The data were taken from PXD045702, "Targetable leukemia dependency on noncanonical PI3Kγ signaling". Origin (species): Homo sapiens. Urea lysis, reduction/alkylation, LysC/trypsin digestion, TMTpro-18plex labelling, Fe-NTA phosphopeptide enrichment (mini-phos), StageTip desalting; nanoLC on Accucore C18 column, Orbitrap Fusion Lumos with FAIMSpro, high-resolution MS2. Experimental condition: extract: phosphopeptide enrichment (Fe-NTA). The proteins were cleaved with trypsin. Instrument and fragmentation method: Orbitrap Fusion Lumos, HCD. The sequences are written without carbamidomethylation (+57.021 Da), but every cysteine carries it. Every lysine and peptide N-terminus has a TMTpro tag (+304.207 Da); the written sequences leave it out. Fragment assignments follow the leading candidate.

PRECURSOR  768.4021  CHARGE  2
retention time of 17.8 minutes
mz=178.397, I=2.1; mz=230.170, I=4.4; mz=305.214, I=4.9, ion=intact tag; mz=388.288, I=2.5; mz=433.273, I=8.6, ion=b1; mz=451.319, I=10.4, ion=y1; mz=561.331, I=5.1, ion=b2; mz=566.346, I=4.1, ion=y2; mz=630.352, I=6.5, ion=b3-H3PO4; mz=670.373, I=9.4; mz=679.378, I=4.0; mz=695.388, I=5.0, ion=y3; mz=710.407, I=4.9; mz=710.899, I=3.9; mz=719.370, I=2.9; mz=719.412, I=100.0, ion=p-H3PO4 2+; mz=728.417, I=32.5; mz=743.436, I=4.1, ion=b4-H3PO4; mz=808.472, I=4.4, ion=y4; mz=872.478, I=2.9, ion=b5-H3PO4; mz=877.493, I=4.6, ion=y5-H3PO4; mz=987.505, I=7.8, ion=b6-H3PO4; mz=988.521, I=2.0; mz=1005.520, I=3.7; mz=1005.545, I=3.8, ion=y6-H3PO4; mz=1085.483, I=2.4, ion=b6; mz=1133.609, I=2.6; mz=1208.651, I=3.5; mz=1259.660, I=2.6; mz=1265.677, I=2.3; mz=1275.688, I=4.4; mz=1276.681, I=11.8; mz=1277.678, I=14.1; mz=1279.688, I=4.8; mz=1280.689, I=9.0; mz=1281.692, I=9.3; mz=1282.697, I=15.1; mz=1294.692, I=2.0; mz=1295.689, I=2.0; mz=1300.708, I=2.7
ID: QQS[+79.9663]IEDK
Reliability: confident, 99%
PTMs: phosphorylation on S3
Error: +0.5 ppm
Source protein: Protein PRRC2B (PRRC2B, Q5JSZ5)
Precursor neutral mass: 1534.790 Da